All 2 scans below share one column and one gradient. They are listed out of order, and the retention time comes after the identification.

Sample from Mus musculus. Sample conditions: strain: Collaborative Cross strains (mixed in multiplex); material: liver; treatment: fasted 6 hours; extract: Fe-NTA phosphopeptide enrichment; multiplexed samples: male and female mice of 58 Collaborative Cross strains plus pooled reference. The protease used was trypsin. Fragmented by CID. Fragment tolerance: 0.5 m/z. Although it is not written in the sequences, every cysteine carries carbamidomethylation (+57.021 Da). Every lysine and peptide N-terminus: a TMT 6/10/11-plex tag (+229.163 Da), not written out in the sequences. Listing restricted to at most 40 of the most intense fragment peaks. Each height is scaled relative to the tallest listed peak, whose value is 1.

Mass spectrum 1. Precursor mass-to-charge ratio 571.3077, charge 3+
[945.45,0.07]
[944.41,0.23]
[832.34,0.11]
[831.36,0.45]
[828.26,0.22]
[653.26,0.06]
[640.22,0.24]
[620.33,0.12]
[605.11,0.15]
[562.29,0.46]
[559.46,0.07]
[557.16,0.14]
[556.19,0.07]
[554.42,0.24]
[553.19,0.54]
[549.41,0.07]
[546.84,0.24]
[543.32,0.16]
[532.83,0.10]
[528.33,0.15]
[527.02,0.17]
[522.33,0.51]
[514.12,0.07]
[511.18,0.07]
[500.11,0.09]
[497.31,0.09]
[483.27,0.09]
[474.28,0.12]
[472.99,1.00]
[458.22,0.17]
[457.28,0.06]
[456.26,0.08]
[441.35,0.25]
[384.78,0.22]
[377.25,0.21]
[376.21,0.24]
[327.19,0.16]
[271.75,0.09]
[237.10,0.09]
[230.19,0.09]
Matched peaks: 376.21 -> y1, 237.10 -> y2^2, 640.22 -> y3, 384.78 -> y4^2, 441.35 -> y5^2, 458.22 -> b2, 605.11 -> b3, 831.36 -> b5, 944.41 -> b6, 472.99 -> b6^2, 620.33 -> b8^2, 456.26 -> y2-17, 271.75 -> y3-98^2, 832.34 -> b5 13C, 945.45 -> b6 13C
Possible identities:
* LDFPELQS[+79.9663]PK, 99%
Recorded at 127.1 min

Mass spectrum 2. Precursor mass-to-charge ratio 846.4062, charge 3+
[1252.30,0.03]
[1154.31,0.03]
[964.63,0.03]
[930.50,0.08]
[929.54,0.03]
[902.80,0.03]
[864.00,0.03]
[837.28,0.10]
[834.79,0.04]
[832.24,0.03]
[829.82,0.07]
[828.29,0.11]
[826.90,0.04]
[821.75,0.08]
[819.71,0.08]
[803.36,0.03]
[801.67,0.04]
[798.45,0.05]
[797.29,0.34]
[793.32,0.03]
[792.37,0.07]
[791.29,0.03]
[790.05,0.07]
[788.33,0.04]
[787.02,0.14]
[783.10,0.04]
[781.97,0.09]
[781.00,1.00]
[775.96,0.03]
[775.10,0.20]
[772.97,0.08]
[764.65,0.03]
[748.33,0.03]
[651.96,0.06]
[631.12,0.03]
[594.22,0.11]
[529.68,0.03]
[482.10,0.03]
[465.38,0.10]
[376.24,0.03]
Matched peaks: 376.24 -> y1, 929.54 -> y4, 465.38 -> y4^2, 594.22 -> y6^2, 651.96 -> y7^2, 772.97 -> y9^2, 837.28 -> y10^2, 930.50 -> y12^2, 902.80 -> b14^2
Possible identities:
* GGS[+79.9663]S[+79.9663]GEELEDEEPVKK, 99%
Recorded at 62.0 min